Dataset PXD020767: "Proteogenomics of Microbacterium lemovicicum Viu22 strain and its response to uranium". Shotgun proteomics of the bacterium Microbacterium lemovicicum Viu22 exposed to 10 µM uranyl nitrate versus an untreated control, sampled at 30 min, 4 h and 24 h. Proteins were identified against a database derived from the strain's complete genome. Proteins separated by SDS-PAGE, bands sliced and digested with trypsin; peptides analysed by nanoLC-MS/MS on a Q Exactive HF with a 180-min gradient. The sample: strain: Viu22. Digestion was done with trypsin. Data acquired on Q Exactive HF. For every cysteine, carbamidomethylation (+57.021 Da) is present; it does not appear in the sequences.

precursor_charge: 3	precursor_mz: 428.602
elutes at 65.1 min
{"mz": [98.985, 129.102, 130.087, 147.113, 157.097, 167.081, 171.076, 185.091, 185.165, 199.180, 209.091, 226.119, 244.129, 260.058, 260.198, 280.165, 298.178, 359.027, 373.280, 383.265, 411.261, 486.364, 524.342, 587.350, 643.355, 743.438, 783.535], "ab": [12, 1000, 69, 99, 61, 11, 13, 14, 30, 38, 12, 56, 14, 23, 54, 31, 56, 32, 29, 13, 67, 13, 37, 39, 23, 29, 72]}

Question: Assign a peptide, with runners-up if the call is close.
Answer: GVTDKPSLIILK
Probability correct: 99%

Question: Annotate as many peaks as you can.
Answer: a2 = 129.102, y1-NH3 = 130.087, y1 = 147.113, b2 = 157.097, internal PS-H2O = 167.081, internal PS = 185.091, internal DK = 244.129, y2 = 260.198, internal PSL-H2O = 280.165, internal PSL = 298.178, y3 = 373.280, y7-H2O^2+ = 383.265, internal PSLI = 411.261, y4 = 486.364, internal PSLII = 524.342, y7 = 783.535

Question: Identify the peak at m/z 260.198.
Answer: The peak at m/z 260.198 is assigned to y2, which represents the last 2 residues (LK), charge 1+.

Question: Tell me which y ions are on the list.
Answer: y1, y2, y3, y4 and y7.

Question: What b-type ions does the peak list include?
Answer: b2.

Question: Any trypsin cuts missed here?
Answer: No site was missed.